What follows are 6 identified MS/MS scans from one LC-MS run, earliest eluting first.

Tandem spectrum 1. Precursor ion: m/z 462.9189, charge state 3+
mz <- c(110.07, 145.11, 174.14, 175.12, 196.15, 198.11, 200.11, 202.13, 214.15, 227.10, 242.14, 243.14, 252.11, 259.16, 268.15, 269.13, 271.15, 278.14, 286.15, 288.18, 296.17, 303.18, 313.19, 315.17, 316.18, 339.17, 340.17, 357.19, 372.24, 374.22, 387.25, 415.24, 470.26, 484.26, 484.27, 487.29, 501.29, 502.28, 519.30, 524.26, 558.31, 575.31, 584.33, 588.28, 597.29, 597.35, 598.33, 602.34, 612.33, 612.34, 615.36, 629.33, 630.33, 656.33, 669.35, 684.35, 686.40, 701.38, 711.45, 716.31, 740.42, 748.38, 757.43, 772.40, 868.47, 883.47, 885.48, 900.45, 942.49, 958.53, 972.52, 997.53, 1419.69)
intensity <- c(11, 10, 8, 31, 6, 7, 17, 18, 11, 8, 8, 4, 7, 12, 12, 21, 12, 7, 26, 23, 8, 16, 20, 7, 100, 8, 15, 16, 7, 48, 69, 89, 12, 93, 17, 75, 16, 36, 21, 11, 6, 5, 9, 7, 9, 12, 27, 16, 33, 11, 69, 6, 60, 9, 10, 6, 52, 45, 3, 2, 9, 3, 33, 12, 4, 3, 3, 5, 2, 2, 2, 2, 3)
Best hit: (itraq4)-GNVSQAAQLAQR (very high)
Assigned peaks: {"174.14": "a1", "175.12": "y1", "202.13": "b1", "286.15": "y2-17", "288.18": "a2", "303.18": "y2", "313.19": "AQL internal", "316.18": "b2", "357.19": "y3-17", "374.22": "y3", "387.25": "a3", "415.24": "b3", "470.26": "y4-17", "484.26": "b4-18", "487.29": "y4", "502.28": "b4", "598.33": "y5-17", "602.34": "a5", "612.33": "b5-18", "615.36": "y5", "630.33": "b5", "684.35": "b6-17", "686.40": "y6", "701.38": "b6", "740.42": "y7-17", "757.43": "y7", "772.40": "b7", "868.47": "y8-17", "885.48": "y8", "972.52": "y9"}

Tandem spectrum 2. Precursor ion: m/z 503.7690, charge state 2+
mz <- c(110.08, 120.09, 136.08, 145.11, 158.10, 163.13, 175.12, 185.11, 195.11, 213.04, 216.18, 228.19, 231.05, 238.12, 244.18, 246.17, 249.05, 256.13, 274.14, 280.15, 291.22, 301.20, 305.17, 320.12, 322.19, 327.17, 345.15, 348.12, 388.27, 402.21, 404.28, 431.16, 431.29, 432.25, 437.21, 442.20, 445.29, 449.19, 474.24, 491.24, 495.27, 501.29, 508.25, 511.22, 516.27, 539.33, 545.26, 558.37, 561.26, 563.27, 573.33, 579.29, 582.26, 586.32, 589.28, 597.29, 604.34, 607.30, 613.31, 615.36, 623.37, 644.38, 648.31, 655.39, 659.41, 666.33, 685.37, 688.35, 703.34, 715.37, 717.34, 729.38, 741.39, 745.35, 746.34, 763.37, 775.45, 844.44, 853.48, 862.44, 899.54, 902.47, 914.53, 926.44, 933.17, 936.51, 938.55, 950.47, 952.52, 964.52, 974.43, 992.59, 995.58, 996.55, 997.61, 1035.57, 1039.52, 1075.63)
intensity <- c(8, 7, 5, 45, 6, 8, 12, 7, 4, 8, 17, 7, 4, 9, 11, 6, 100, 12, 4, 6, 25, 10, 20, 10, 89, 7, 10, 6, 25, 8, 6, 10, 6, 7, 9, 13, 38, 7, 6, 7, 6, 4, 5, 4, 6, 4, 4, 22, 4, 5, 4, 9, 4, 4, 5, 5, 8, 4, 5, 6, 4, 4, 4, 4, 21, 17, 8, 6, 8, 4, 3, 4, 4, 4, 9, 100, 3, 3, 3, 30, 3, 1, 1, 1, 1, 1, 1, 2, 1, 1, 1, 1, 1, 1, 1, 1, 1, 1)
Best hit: (itraq4)-VPSAADFR (very high)
Assigned peaks: {"216.18": "a1", "238.12": "PSA-18 internal", "244.18": "b1", "256.13": "PSA internal", "322.19": "y2", "327.17": "PSAA internal", "437.21": "y3", "442.20": "PSAAD internal", "495.27": "precursor-17^2+", "508.25": "y4", "579.29": "y5", "648.31": "y6-18", "666.33": "y6", "685.37": "b6", "745.35": "y7-18", "746.34": "y7-17", "763.37": "y7"}

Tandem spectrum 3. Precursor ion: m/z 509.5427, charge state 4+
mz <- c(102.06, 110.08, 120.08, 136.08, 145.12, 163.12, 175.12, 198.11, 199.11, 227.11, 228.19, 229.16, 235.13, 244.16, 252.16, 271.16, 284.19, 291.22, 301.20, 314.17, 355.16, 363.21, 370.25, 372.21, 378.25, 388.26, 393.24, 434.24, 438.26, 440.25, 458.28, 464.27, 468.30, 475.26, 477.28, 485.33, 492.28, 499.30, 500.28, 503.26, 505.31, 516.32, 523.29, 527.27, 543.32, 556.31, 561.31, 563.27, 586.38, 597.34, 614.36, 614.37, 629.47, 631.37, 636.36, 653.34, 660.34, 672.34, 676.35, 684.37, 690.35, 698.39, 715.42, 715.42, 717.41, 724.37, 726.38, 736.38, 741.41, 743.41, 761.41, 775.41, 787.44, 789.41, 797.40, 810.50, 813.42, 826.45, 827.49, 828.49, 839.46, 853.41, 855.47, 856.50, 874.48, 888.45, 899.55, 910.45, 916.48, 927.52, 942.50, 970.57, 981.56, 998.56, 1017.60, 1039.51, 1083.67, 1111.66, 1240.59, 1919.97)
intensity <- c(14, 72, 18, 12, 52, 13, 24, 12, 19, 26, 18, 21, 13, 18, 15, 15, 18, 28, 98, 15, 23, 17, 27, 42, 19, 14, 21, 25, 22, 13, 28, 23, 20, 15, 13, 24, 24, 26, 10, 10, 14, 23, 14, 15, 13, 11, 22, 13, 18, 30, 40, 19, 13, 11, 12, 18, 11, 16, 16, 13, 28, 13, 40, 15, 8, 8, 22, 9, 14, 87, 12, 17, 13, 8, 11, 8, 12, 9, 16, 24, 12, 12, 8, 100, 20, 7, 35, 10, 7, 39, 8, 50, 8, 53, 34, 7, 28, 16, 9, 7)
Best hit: (itraq4)-RLAEELAAIHK(itraq4)PEQAA (very high)
Assigned peaks: {"314.17": "LAE internal", "372.21": "b5^2+", "464.27": "b7^2+", "468.30": "b3-17", "485.33": "b3", "499.30": "K(itraq4)PE internal", "586.38": "a4", "597.34": "b4-17", "614.37": "b4", "636.36": "HK(itraq4)PE internal", "715.42": "a5", "726.38": "b5-17", "743.41": "b5", "787.44": "y6", "856.50": "b6", "927.52": "b7", "981.56": "b8-17", "998.56": "b8", "1111.66": "b9"}

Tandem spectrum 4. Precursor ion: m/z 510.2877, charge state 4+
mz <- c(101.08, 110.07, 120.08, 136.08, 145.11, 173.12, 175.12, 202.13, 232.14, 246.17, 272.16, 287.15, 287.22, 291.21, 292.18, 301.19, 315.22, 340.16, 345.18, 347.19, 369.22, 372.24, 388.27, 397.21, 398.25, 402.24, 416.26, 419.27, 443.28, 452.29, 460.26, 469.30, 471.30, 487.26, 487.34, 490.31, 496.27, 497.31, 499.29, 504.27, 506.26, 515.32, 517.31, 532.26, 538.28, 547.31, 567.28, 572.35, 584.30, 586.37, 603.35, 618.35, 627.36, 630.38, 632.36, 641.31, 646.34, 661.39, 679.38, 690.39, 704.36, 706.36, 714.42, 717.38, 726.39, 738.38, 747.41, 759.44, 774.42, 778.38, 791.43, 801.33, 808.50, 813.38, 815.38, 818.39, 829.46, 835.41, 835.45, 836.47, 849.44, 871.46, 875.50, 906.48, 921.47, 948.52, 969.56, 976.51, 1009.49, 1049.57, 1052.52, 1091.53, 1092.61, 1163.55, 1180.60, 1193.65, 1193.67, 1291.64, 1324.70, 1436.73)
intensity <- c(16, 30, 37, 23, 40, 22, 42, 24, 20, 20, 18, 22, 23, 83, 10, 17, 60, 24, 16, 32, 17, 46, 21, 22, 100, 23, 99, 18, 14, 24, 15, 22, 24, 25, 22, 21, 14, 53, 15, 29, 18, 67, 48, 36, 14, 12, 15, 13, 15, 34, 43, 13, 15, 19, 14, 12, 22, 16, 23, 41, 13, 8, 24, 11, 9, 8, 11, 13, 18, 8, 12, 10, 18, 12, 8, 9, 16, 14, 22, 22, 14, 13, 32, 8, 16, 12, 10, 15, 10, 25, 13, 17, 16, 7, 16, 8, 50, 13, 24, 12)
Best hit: (itraq4)-GLTVAQMTVFRAEAQK(itraq4) (very high)
Assigned peaks: {"120.08": "Imm-F", "145.11": "tag ion", "202.13": "b1", "272.16": "TVA internal", "287.22": "a2", "291.21": "y1", "315.22": "b2", "388.27": "a3", "398.25": "b3-18", "402.24": "y2-17", "416.26": "b3", "419.27": "y2", "490.31": "y3", "497.31": "b4-18", "515.32": "b4", "586.37": "b5", "690.39": "y5", "714.42": "b6", "829.46": "y6-17", "976.51": "y7-17", "1092.61": "y8", "1193.67": "y9", "1324.70": "y10"}

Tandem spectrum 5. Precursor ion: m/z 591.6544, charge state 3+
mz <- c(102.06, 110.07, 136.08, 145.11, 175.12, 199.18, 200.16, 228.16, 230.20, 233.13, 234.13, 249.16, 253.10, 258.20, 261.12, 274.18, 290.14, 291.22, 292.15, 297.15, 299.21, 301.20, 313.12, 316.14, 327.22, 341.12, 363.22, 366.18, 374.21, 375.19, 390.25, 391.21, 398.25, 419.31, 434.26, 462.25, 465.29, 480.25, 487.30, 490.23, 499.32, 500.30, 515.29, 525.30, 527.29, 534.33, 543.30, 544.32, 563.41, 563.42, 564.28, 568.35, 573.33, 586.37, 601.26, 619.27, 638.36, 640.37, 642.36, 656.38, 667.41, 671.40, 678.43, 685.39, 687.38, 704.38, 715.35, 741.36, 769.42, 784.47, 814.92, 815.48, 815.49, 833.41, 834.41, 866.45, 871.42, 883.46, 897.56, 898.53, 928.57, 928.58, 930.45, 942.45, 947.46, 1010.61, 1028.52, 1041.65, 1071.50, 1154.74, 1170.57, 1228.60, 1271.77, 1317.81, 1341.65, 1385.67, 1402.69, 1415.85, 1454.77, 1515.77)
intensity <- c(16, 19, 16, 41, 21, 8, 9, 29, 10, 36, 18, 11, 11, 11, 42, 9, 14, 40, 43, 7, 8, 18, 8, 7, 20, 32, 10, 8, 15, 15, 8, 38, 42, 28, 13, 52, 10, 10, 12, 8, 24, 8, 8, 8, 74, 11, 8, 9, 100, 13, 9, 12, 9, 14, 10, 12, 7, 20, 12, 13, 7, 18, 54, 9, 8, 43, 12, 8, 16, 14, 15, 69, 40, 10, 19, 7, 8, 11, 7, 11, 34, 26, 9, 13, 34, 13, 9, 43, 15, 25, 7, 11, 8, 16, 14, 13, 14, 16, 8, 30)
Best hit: (itraq4)-LIGASVEAIREAEDR (high)
Assigned peaks: {"145.11": "tag ion", "175.12": "y1", "230.20": "a1", "290.14": "y2", "480.25": "y8^2+", "490.23": "y4", "568.35": "b5-18", "586.37": "b5", "601.26": "y5-18", "619.27": "y5", "642.36": "b11^2+", "871.42": "y7-17", "942.45": "y8-17", "1071.50": "y9-17", "1170.57": "y10-17", "1385.67": "y13-17", "1402.69": "y13", "1515.77": "y14"}

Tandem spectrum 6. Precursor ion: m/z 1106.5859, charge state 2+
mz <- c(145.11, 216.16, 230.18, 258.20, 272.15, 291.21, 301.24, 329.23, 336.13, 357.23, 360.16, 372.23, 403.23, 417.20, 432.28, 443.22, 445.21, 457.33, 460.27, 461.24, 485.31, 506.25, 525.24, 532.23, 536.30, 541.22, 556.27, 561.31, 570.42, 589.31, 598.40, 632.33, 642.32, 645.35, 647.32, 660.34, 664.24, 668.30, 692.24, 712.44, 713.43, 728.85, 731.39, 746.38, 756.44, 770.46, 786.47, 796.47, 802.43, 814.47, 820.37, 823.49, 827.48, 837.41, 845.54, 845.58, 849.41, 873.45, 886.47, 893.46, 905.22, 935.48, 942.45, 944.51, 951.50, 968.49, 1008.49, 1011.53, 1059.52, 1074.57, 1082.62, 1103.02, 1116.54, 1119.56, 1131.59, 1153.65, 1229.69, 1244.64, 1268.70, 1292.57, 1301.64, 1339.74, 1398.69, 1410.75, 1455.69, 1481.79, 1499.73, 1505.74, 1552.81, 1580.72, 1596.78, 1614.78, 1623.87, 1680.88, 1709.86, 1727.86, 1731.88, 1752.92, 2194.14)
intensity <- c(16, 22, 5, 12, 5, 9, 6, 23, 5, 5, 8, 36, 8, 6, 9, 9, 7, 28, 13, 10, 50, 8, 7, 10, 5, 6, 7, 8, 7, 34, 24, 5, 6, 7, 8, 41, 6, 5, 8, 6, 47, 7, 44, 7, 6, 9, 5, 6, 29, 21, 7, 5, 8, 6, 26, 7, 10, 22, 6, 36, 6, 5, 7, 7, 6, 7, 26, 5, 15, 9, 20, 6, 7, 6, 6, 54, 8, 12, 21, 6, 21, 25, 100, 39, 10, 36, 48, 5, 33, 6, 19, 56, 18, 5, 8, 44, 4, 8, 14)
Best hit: (itraq4)-AIMEAAAAADAPVILQASAGAR (very high)
Assigned peaks: {"145.11": "tag ion", "301.24": "a2", "329.23": "b2", "432.28": "a3", "445.21": "IMEA internal", "460.27": "b3", "461.24": "y5", "589.31": "b4", "642.32": "y7-18", "660.34": "b5", "731.39": "b6", "802.43": "b7", "873.45": "b8", "944.51": "b9", "1059.52": "b10", "1082.62": "y11", "1153.65": "y12", "1268.70": "y13", "1339.74": "y14", "1410.75": "y15", "1481.79": "y16", "1552.81": "y17", "1623.87": "y18", "1680.88": "b16", "1752.92": "y19"}
Probable co-eluting peptide: (itraq4)-INIIDTPGHVDFTIEVER/2 at m/z 1106.59, with b2 372.23, y3 403.23, b3 485.31, b4 598.40, y5 645.35, b5 713.43, b6 814.47, y7 893.46, y8 1008.49, y11 1301.64, y12 1398.69, y13 1499.73, y14 1614.78, y15 1727.86

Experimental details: The sample originates from Acidithiobacillus ferrooxidans ATCC 53993. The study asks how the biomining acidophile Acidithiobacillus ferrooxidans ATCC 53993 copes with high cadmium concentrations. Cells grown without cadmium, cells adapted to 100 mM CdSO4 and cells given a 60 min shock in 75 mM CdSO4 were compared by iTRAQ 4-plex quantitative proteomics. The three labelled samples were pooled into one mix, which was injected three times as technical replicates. Conditions of this sample: strain: ATCC 53993; material: cells; itraq mix: control (114), adapted to 100 mM CdSO4 (115), 60 min shock in 75 mM CdSO4 (116). The proteins were cleaved with trypsin. The mass spectrometer used for acquisition was TripleTOF 5600.